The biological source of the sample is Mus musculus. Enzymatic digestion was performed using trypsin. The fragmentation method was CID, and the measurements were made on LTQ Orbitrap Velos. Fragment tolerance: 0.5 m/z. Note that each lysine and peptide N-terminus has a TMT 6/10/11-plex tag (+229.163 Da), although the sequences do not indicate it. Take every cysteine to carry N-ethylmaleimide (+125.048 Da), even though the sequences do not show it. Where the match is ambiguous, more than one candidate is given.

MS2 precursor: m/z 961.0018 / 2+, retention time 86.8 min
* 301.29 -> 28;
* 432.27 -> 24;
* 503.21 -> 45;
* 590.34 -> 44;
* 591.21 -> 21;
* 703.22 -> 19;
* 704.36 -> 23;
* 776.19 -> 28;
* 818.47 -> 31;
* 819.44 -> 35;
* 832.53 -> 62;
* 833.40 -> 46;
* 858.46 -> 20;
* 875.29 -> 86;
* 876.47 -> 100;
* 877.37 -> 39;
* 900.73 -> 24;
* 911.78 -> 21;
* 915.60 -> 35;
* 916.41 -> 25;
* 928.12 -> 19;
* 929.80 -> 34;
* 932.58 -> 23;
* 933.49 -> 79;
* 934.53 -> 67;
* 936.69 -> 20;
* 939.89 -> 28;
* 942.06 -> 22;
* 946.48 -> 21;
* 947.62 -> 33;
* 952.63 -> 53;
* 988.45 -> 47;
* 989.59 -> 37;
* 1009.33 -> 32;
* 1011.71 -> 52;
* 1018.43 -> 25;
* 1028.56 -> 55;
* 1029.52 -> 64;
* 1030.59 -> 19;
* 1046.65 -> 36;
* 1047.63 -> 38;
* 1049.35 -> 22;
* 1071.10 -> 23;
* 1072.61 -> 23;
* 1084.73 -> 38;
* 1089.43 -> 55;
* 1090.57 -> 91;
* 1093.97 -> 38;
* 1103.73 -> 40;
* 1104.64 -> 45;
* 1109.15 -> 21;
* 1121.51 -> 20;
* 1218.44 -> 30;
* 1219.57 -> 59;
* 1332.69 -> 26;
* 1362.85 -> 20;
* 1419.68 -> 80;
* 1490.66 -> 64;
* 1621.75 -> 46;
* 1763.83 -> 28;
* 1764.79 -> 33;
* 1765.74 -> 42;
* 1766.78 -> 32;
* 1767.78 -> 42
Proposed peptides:
- AMASLETIGPLMNGMR - near certain
Modifications: only the fixed ones | Elemental formula: C78[13C]4H142N21[15N]O24S3 | Protein: DnaJ heat shock protein family (Hsp40) member C13 (Dnajc13, D4AFX7) | Protein's organism: Mus musculus | Order taken from the database: P10-R16
Assigned peaks:
* 301.29 -> 28 b1;
* 432.27 -> 24 b2;
* 503.21 -> 45 b3;
* 590.34 -> 44 b4;
* 591.21 -> 21 b4 M+1;
* 703.22 -> 19 b5 or y6-18;
* 704.36 -> 23 y6-17;
* 776.19 -> 28 ?;
* 818.47 -> 31 y7;
* 819.44 -> 35 ?;
* 832.53 -> 62 b6;
* 833.40 -> 46 ?;
* 858.46 -> 20 y8-17;
* 875.29 -> 86 y8;
* 876.47 -> 100 ?;
* 877.37 -> 39 ?;
* 900.73 -> 24 ?;
* 911.78 -> 21 ?;
* 915.60 -> 35 b7-18;
* 916.41 -> 25 b7-18 M+1;
* 928.12 -> 19 ?;
* 929.80 -> 34 ?;
* 932.58 -> 23 ?;
* 933.49 -> 79 b7;
* 934.53 -> 67 ?;
* 936.69 -> 20 ?;
* 939.89 -> 28 ?;
* 942.06 -> 22 ?;
* 946.48 -> 21 ?;
* 947.62 -> 33 ?;
* 952.63 -> 53 ?;
* 988.45 -> 47 y9;
* 989.59 -> 37 y9 M+1;
* 1009.33 -> 32 ?;
* 1011.71 -> 52 ?;
* 1018.43 -> 25 ?;
* 1028.56 -> 55 b8-18;
* 1029.52 -> 64 ?;
* 1030.59 -> 19 ?;
* 1046.65 -> 36 b8;
* 1047.63 -> 38 ?;
* 1049.35 -> 22 ?;
* 1071.10 -> 23 ?;
* 1072.61 -> 23 y10-17;
* 1084.73 -> 38 ?;
* 1089.43 -> 55 y10;
* 1090.57 -> 91 ?;
* 1093.97 -> 38 ?;
* 1103.73 -> 40 b9;
* 1104.64 -> 45 ?;
* 1109.15 -> 21 ?;
* 1121.51 -> 20 ?;
* 1218.44 -> 30 y11;
* 1219.57 -> 59 ?;
* 1332.69 -> 26 ?;
* 1362.85 -> 20 ?;
* 1419.68 -> 80 ?;
* 1490.66 -> 64 ?;
* 1621.75 -> 46 ?;
* 1763.83 -> 28 ?;
* 1764.79 -> 33 ?;
* 1765.74 -> 42 ?;
* 1766.78 -> 32 ?;
* 1767.78 -> 42 ?